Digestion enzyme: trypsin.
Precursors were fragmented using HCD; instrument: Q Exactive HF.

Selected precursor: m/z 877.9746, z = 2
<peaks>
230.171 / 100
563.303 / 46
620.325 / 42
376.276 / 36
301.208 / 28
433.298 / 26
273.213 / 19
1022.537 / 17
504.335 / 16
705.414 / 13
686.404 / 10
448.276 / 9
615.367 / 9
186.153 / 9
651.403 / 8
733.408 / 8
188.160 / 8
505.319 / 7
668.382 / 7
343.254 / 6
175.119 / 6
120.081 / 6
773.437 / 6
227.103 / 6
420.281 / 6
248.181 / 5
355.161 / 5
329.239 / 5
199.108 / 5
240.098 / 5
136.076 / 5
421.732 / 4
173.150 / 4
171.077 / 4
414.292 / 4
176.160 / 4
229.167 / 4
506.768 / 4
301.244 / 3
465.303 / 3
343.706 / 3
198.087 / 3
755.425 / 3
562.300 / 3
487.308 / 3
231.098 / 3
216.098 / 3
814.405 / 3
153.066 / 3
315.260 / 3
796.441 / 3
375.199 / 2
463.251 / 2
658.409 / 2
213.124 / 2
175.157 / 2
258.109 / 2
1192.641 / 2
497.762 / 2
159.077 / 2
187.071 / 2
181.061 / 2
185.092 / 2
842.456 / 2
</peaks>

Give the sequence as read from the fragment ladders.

The neutral mass of the precursor (m/z 877.9746, 2+) is 1753.935 Da.

The y ions, taken from the C-terminus, build up from water plus a proton (19.018):
y1 376.276: +357.258 = K(+229.16)
y2 505.319: +129.043 = E
y3 668.382: +163.063 = Y
y4 796.441: +128.059 = Q
y6 1022.537: +226.096 = a gap (could be E + P, in either order)
y8 1192.641: +170.104 = a gap (could be A + V, or G + L/I, in either order)
What is left from the last y ion to MH+: 562.30 = a gap (could be F + W, after taking off the terminal +229.16, in either order)

Stepping through the b ions from the N-terminus, beginning from a proton (1.007):
b1 301.208: +300.201 = A with the terminal +229.16
b2 448.276: +147.068 = F
b3 563.303: +115.027 = D
b4 620.325: +57.022 = G
b5 733.408: +113.083 = L/I

The steps fix (tmt)-AFDGL{226.096}QYEK(tmt), where a mass stands for residues that they leave open. L stands for leucine or isoleucine, which have the same mass.

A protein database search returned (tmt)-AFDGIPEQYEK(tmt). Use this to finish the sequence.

226.096 Da is PE, whose residues add up to 226.095.
The peptide's calculated mass is 1753.929 Da.

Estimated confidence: near certain
Ion assignments: 230.17 = intact tag | 563.30 = b3 | 620.33 = b4 | 376.28 = y1 | 301.21 = b1 | 273.21 = a1 | 1022.54 = y6 | 705.41 = a5 | 448.28 = b2 | 733.41 = b5 | 505.32 = y2 | 668.38 = y3 | 120.08 = imm. F | 227.10 = int. PE | 420.28 = a2 | 355.16 = int. PEQ | 199.11 = int. PE-CO | 240.10 = int. EQ-H2O | 136.08 = imm. Y | 487.31 = y2-H2O | 796.44 = y4 | 258.11 = int. EQ | 1192.64 = y8